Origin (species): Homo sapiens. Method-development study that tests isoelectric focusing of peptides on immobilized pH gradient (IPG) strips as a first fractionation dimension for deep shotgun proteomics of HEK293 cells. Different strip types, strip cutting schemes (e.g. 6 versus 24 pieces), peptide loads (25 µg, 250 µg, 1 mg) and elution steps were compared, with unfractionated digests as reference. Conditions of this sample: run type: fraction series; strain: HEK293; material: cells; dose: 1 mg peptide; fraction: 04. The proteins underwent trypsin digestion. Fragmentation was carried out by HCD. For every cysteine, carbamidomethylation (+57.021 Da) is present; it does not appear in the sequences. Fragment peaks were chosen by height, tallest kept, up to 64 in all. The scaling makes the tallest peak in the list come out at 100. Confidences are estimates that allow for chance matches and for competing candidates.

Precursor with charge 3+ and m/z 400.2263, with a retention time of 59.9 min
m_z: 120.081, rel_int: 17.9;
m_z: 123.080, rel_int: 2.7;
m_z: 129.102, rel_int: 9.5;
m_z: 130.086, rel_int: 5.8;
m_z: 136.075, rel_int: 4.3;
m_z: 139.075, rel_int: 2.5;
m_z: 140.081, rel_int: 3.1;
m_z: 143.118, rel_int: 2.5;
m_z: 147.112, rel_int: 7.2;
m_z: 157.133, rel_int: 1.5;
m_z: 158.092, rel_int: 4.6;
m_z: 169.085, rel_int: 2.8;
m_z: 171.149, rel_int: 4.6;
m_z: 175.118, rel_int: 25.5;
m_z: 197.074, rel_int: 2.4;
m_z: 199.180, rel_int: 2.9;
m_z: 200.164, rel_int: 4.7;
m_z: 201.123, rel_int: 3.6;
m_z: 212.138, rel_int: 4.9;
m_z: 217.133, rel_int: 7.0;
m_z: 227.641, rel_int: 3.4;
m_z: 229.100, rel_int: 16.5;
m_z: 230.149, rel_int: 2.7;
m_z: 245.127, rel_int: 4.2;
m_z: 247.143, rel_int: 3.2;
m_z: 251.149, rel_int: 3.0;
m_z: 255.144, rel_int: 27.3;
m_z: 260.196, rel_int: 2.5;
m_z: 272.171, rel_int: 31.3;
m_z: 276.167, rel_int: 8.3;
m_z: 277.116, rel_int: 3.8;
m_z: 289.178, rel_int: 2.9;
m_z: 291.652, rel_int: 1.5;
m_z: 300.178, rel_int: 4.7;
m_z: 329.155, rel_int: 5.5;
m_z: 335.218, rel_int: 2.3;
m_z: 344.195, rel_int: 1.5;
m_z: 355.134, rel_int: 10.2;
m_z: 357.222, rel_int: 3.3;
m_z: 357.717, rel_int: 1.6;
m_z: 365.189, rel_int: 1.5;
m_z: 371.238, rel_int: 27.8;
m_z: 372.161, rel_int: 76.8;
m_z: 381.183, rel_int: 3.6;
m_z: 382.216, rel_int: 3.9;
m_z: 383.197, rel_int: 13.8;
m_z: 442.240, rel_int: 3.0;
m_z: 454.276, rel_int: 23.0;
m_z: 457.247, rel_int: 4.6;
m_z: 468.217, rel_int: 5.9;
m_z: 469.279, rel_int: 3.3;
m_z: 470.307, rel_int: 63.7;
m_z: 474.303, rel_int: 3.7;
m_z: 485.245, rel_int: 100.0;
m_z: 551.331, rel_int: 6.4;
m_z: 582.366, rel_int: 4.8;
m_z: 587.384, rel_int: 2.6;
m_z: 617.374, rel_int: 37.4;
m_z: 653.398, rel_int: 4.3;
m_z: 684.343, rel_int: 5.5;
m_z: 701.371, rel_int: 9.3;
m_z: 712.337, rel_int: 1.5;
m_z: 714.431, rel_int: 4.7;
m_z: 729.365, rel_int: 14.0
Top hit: [Carbamyl]-RGDLPFVVPR
How sure: 0.99
Modifications: carbamylation on the N-terminus
Error: -4.0 ppm
Intensity explained: 71%
Protein match: Myosin-9 (MYH9, P35579)
Taxon: Homo sapiens
Residues whose order the peaks leave open: R1-D3
Ion assignments:
imm(F)	120.081
y1-NH3+	158.092
y1+	175.118
internal PF-CO	217.133
internal PF	245.127
internal FV	247.143
y2-NH3+	255.144
y2+	272.171
b5++	291.652
internal PFV	344.195
b3-NH3+	355.134
y6++	357.717
b6++	365.189
y3+	371.238
b3+	372.161
a4+	457.247
b4-NH3+	468.217
y4+	470.307
b4+	485.245
y5+	617.374
a6+	701.371
b6-NH3+	712.337
y6+	714.431
b6+	729.365